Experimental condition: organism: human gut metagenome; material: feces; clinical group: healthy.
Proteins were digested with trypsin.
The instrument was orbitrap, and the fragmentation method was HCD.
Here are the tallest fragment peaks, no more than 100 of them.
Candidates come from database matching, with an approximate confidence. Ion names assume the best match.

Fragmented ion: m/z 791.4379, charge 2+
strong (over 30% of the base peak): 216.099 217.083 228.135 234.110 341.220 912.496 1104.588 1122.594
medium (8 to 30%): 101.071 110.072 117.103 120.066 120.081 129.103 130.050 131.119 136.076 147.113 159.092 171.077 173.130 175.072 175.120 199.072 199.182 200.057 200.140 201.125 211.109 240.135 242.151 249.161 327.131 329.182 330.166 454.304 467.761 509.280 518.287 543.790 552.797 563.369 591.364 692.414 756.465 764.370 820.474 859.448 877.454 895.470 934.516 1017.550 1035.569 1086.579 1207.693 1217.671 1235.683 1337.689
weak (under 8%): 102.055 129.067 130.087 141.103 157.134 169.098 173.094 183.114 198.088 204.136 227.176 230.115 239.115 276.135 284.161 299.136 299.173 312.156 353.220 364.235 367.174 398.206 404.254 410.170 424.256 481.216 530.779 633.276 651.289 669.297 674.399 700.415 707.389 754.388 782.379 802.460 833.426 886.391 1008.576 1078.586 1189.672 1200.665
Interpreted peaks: [(120.066, "y1 +T"), (234.110, "y2 +N"), (228.135, "b2 +VQ"), (341.220, "b3 +L"), (454.304, "b4 +L"), (591.364, "b5 +H"), (692.414, "b6 +T"), (820.474, "b7 +Q"), (934.516, "b8 +N"), (467.761, "b8(2+)"), (1035.569, "b9 +T"), (518.287, "b9(2+)"), (1122.594, "b10 +S"), (1235.683, "b11 +L"), (102.055, "y1-H2O"), (216.099, "y2-H2O"), (217.083, "y2-NH3"), (329.182, "y3-H2O"), (330.166, "y3-NH3"), (211.109, "b2-NH3"), (674.399, "b6-H2O"), (802.460, "b7-H2O"), (1017.550, "b9-H2O"), (509.280, "b9-H2O(2+)"), (1104.588, "b10-H2O"), (552.797, "b10-H2O(2+)"), (1217.671, "b11-H2O"), (200.140, "a2"), (563.369, "a5"), (1207.693, "a11"), (173.130, "internal-SL-CO"), (183.114, "internal-SL-H2O"), (199.182, "internal-LL-CO"), (201.125, "internal-SL"), (227.176, "internal-LL"), (230.115, "internal-TQ"), (239.115, "internal-HT"), (242.151, "internal-QL"), (364.235, "internal-LLH"), (367.174, "internal-HTQ"), (481.216, "internal-HTQN"), (101.071, "Q immonium"), (110.072, "H immonium")]
Proposed peptide: VQLLHTQNTSLINT (prob. 99%)
Modified residues: none
Molecular formula: C68H116N20O23
Error: +5.7 ppm
Explained intensity: 62%
Backbone bonds with an ion: 12 of 13
Observed mass: 1580.861 Da
Residues the ladder does not order: V1-Q2